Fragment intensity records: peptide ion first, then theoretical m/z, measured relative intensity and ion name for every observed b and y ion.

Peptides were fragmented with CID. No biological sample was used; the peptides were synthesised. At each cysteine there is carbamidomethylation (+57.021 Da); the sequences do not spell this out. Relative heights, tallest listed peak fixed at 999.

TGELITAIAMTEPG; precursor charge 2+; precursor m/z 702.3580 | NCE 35
288.119 767 b3
302.135 5 y3
401.203 334 b4
403.182 7 y4
514.287 18 b5
534.223 3 y5
615.335 36 b6
686.372 15 b7
718.344 25 y7
789.381 8 y8
799.456 9 b8
870.493 1 b9
890.429 4 y9
1003.513 536 y10
1102.581 6 b11
1116.597 999 y11
1231.624 5 b12
1245.640 2 y12

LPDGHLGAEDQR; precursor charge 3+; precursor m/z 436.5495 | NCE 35
175.119 12 y1
209.606 2 y3(2+)
211.144 27 b2
260.629 7 b5(2+)
274.127 5 y4(2+)
303.178 348 y2
309.646 6 y5(2+)
317.171 20 b6(2+)
326.171 8 b3
338.156 4 y6(2+)
345.682 18 b7(2+)
381.201 24 b8(2+)
383.193 7 b4
394.698 58 y7(2+)
418.204 83 y3
445.722 15 b9(2+)
463.228 13 y8(2+)
491.739 53 y9(2+)
503.235 321 b10(2+)
520.251 65 b5
547.247 44 y4
549.252 187 y10(2+)
567.265 14 b11(2+)
597.779 999 y11(2+)
618.284 44 y5
633.336 6 b6
675.306 61 y6
690.357 3 b7
761.394 4 b8
788.390 13 y7
890.437 1 b9
925.449 1 y8
982.470 1 y9

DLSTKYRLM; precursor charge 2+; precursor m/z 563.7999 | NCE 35
229.118 122 b2
263.142 26 y2
273.150 1 b5(2+)
291.657 1 y4(2+)
316.150 34 b3
355.705 87 y5(2+)
406.228 154 y6(2+)
417.198 16 b4
419.243 143 y3
432.732 262 b7(2+)
449.744 883 y7(2+)
489.274 199 b8(2+)
506.286 999 y8(2+)
545.293 47 b5
582.307 783 y4
708.356 39 b6
710.402 358 y5
811.449 292 y6
864.457 48 b7
898.482 335 y7
977.541 13 b8
1011.566 1 y8

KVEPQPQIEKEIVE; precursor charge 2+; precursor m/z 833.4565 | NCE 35
247.129 36 y2
357.213 357 b3
360.213 17 y3
404.222 8 b7(2+)
430.242 1 y7(2+)
454.266 66 b4
460.764 12 b8(2+)
489.255 27 y4
494.271 1 y8(2+)
525.285 33 b9(2+)
542.798 26 y9(2+)
582.325 772 b5
606.827 8 y10(2+)
617.350 196 y5
655.354 213 y11(2+)
679.377 54 b6
719.875 27 y12(2+)
746.393 999 y6
769.409 176 y13(2+)
807.436 218 b7
859.477 43 y7
920.520 513 b8
987.536 9 y8
1049.563 335 b9
1084.589 319 y9
1177.658 149 b10
1212.647 6 y10
1306.700 45 b11
1309.700 277 y11
1419.784 26 b12
1438.742 19 y12
1537.811 5 y13

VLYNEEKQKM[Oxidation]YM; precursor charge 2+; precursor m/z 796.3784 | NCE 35
313.122 393 y2
376.223 59 b3
460.157 290 y3
487.228 33 y7(2+)
490.266 88 b4
566.803 169 b9(2+)
588.252 260 y4
608.770 335 y9(2+)
619.309 253 b5
640.321 396 b10(2+)
690.302 999 y10(2+)
716.311 255 y5
721.853 573 b11(2+)
746.844 335 y11(2+)
748.351 288 b6
844.406 273 y6
876.446 126 b7
973.448 257 y7
1004.505 342 b8
1102.491 153 y8
1132.600 706 b9
1216.534 145 y9
1279.635 67 b10
1379.597 149 y10

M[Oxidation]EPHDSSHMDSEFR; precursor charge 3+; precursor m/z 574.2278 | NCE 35
175.119 22 y1
226.119 8 y3(2+)
256.102 6 b4(2+)
277.085 58 b2
313.616 5 b5(2+)
322.187 144 y2
327.148 6 y5(2+)
357.132 7 b6(2+)
374.138 20 b3
392.668 10 y6(2+)
400.648 7 b7(2+)
451.230 20 y3
461.198 98 y7(2+)
469.177 126 b8(2+)
504.714 17 y8(2+)
511.197 17 b4
534.697 67 b9(2+)
538.262 114 y4
548.230 99 y9(2+)
592.211 54 b10(2+)
605.743 47 y10(2+)
626.224 50 b5
635.727 13 b11(2+)
653.289 144 y5
674.273 101 y11(2+)
700.248 163 b12(2+)
722.799 999 y12(2+)
773.782 26 b13(2+)
784.329 132 y6
787.320 27 y13(2+)
800.288 23 b7
921.388 35 y7
937.347 21 b8
1008.420 3 y8
1068.387 1 b9
1095.452 12 y9
1183.414 1 b10
1210.479 20 y10
1270.446 3 b11

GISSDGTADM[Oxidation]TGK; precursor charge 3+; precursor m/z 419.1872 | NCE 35
147.113 4 y1
171.113 247 b2
226.612 3 y4(2+)
258.145 16 b3
284.126 6 y5(2+)
305.182 6 y3
319.644 33 y6(2+)
345.177 31 b4
398.679 35 y8(2+)
452.217 11 y4
456.192 1 y9(2+)
460.204 9 b5
499.708 30 y10(2+)
517.225 5 b6
543.224 999 y11(2+)
567.244 36 y5
599.766 2 y12(2+)
618.273 21 b7
638.281 19 y6
689.310 5 b8
739.329 1 y7
796.351 1 y8
804.337 1 b9

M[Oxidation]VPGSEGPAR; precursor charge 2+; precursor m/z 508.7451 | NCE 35
175.119 3 y1
247.111 231 b2
265.140 1 y5(2+)
343.209 6 y3
344.164 4 b3
385.693 208 y8(2+)
400.230 21 y4
401.185 7 b4
488.217 6 b5
529.273 11 y5
616.305 6 y6
617.260 15 b6
673.326 13 y7
674.281 8 b7
770.379 999 y8
771.334 266 b8
842.371 5 b9
869.448 1 y9

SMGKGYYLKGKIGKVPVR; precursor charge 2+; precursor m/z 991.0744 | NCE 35
371.240 192 y3
404.196 16 b4
461.218 29 b5
470.309 109 y4
541.364 9 y10(2+)
598.404 55 y5
607.324 12 b11(2+)
624.281 87 b6
655.425 335 y6
679.438 17 y12(2+)
692.376 8 b13(2+)
756.424 3 b14(2+)
760.969 38 y13(2+)
768.509 289 y7
787.344 99 b7
789.480 344 y14(2+)
805.958 30 b15(2+)
853.527 125 y15(2+)
854.484 60 b16(2+)
882.038 484 y16(2+)
896.604 161 y8
900.428 222 b8
904.019 17 b17(2+)
947.558 75 y17(2+)
953.625 999 y9
1028.523 237 b9
1081.720 491 y10
1085.545 45 b10
1194.804 313 y11
1213.640 117 b11
1326.724 140 b12
1357.868 316 y12
1383.745 39 b13
1511.840 94 b14
1520.931 82 y13
1577.953 204 y14
1610.909 158 b15
1707.961 3 b16
1763.069 6 y16
1807.030 34 b17